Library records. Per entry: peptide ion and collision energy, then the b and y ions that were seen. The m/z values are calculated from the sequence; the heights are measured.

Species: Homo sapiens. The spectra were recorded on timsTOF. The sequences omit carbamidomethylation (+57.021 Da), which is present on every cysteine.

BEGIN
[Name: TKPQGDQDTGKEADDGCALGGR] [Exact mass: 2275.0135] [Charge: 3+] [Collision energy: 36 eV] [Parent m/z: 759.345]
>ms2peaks
403.185   0.33 <y8^2>
473.283   0.60 <y5>
690.335   1.00 <y7>
761.334   0.49 <y15^2>
870.395   0.24 <b8>
902.376   0.42 <b17^2>
911.387   0.61 <y18^2>
991.426   0.41 <y10>
994.437   0.22 <b19^2>
1023.943   0.72 <y20^2>
1028.464   0.48 <b10>
END

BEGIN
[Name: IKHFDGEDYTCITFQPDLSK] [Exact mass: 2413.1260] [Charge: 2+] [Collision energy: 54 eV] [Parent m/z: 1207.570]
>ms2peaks
559.309   0.93 <y5>
641.341   0.69 <b5>
687.367   0.38 <y6>
834.436   0.68 <y7>
935.483   0.64 <y8>
942.432   1.00 <b8>
1048.567   0.33 <y9>
1105.495   0.35 <b9>
1208.598   0.77 <y10>
END

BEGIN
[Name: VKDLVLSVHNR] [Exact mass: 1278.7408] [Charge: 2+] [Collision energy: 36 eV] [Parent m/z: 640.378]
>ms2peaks
289.162   0.14 <y2>
343.198   0.92 <b3>
426.221   1.00 <y3>
456.282   0.63 <b4>
525.289   0.27 <y4>
555.350   0.44 <b5>
612.321   0.69 <y5>
725.405   0.52 <y6>
755.466   0.55 <b7>
824.474   0.17 <y7>
854.535   0.28 <b8>
937.558   0.62 <y8>
991.594   0.28 <b9>
1052.585   0.50 <y9>
END

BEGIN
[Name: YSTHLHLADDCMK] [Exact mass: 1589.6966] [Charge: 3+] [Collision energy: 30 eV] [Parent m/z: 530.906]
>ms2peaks
278.153   0.47 <y2>
426.683   0.38 <y7^2>
438.184   0.48 <y3>
519.754   0.59 <b9^2>
553.211   0.66 <y4>
577.267   0.49 <b10^2>
602.293   0.89 <b5>
620.284   0.62 <y10^2>
668.238   0.39 <y5>
670.808   1.00 <y11^2>
714.324   0.71 <y12^2>
739.275   0.38 <y6>
739.352   0.34 <b6>
852.359   0.73 <y7>
989.418   0.25 <y8>
1102.502   0.28 <y9>
END

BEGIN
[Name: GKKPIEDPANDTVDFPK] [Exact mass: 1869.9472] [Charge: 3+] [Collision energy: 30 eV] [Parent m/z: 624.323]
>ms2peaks
314.219   0.99 <b3>
384.716   0.75 <b7^2>
391.234   0.59 <y3>
433.243   0.89 <b8^2>
468.227   0.49 <y8^2>
468.761   0.52 <b9^2>
506.261   0.57 <y4>
524.355   0.75 <b5>
525.783   1.00 <b10^2>
552.272   0.60 <y10^2>
583.296   0.73 <b11^2>
605.329   0.32 <y5>
653.398   0.61 <b6>
706.377   0.41 <y6>
740.868   0.40 <b14^2>
768.425   0.81 <b7>
814.402   0.60 <b15^2>
821.404   0.45 <y7>
843.423   0.85 <y15^2>
935.447   0.21 <y8>
936.515   0.69 <b9>
1006.484   0.26 <y9>
1103.537   0.68 <y10>
1266.632   0.74 <b12>
END

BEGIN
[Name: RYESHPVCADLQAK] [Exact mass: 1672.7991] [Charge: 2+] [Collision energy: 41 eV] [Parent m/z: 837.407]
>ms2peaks
449.214   0.77 <b3>
459.293   0.14 <y4>
673.305   1.00 <b5>
805.387   0.33 <y7>
869.426   0.72 <b7>
1001.508   0.30 <y9>
1100.494   0.30 <b9>
1215.521   0.48 <b10>
1456.664   0.73 <b12>
END

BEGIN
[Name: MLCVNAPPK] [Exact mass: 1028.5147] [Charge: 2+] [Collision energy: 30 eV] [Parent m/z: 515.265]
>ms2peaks
244.166   0.58 <y2>
341.218   0.56 <y3>
412.255   0.79 <y4>
526.298   1.00 <y5>
625.367   0.53 <y6>
689.311   0.76 <b6>
785.397   0.94 <y7>
786.364   0.69 <b7>
898.482   0.44 <y8>
END

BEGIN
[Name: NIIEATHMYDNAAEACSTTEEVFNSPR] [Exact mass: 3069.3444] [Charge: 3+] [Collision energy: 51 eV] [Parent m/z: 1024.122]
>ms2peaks
341.218   1.00 <b3>
620.315   0.65 <y5>
687.311   0.76 <b12^2>
719.383   0.62 <y6>
910.445   0.24 <b8>
977.469   0.74 <y8>
1146.481   0.48 <y20^2>
1266.596   0.56 <y11>
1497.664   0.10 <y13>
END

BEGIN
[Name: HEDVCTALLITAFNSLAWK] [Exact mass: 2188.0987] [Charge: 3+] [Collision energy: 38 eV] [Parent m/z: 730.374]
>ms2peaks
407.163   0.07 <b7^2>
463.705   0.61 <b8^2>
481.204   0.45 <b4>
519.274   1.00 <y9^2>
627.313   0.51 <b11^2>
632.358   0.64 <y11^2>
641.235   0.24 <b5>
718.388   0.74 <y6>
742.282   0.22 <b6>
813.320   0.61 <b7>
836.904   0.44 <b15^2>
865.457   0.75 <y7>
893.446   0.18 <b16^2>
926.404   0.35 <b8>
936.494   0.72 <y8>
1037.542   0.26 <y9>
1039.488   0.44 <b9>
1150.625   0.26 <y10>
1263.710   0.47 <y11>
1471.725   0.08 <b13>
END

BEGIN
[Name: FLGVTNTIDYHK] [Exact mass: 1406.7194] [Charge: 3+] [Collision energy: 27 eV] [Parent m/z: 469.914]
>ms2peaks
447.235   0.82 <y3>
545.780   1.00 <y9^2>
562.262   0.92 <y4>
574.291   0.57 <y10^2>
675.346   0.29 <y5>
776.394   0.49 <y6>
890.437   0.44 <y7>
991.484   0.61 <y8>
1147.574   0.38 <y10>
END

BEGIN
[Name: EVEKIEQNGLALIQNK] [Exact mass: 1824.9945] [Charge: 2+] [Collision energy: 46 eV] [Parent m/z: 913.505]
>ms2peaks
389.214   0.90 <y3>
502.298   1.00 <y4>
615.382   0.42 <y5>
686.420   0.46 <y6>
799.504   0.53 <y7>
1027.505   0.25 <b9>
1140.589   0.19 <b10>
1211.627   0.19 <b11>
1324.711   0.05 <b12>
1437.795   0.26 <b13>
END

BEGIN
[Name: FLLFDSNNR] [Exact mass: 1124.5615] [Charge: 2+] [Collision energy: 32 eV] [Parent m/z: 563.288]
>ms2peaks
261.160   1.00 <b2>
374.244   0.79 <b3>
490.237   0.29 <y4>
605.264   0.67 <y5>
752.332   0.67 <y6>
865.416   0.67 <y7>
978.500   0.63 <y8>
END